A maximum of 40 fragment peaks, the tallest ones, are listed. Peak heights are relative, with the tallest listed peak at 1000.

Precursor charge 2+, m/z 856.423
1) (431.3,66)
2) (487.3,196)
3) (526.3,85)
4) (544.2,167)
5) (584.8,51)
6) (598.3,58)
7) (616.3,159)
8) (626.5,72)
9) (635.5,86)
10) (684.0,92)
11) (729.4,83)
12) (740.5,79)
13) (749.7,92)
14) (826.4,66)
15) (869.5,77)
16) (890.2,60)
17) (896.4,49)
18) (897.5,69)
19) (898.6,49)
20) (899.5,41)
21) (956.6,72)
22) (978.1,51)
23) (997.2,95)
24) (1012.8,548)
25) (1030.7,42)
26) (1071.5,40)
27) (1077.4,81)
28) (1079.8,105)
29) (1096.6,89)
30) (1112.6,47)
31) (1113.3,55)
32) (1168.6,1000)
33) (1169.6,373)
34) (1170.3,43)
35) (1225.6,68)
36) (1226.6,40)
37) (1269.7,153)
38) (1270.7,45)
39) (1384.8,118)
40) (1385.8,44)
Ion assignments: nothing assigned
Top hit: not identified
Precursor neutral mass: 1710.831 Da

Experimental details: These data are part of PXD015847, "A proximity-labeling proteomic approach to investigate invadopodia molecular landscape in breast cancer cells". The material is from Homo sapiens. BioID proximity biotinylation was used to map the in-cell neighbours of the invadopodia protein Tks5 in MDA-MB-231 breast cancer cells seeded on gelatin. Biotinylated proteins captured from cells expressing full-length Tks5-BirA*, PX-domain-deleted Tks5-BirA* (short form, not localized to invadopodia) or BirA* alone were compared by label-free quantification, with biological duplicates each injected three times. Conditions of this sample: strain: MDA-MB-231; material: cells; extract: avidin pulldown of biotinylated proteins. Proteolytic enzyme: trypsin. What were the spectra measured on? LTQ Orbitrap Velos. The fragment scans are low resolution (about ±0.5 m/z).